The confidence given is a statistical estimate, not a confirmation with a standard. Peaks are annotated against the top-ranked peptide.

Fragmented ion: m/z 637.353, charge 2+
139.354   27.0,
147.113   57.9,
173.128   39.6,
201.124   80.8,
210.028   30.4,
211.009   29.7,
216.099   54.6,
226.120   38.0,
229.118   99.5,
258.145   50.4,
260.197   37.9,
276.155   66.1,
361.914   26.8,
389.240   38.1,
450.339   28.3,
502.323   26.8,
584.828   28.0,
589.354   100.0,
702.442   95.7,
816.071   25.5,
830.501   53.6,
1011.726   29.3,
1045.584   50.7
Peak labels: 147.113 [y1], 201.124 [a2], 216.099 [int. SQ], 229.118 [b2], 258.145 [y2-H2O], 276.155 [y2], 389.240 [y3], 502.323 [y4], 589.354 [y5], 702.442 [y6], 830.501 [y7], 1045.584 [y9]
Proposed sequence: LDSQQISLLEK
Probability: 0.99
Intensity explained: 69%
Backbone bonds with an ion: 8 of 10
Peptide ends: one end was not made by the enzyme

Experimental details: Experimental condition: organism: Plasmodium falciparum. Enzyme: trypsin. Fragmentation used: HCD.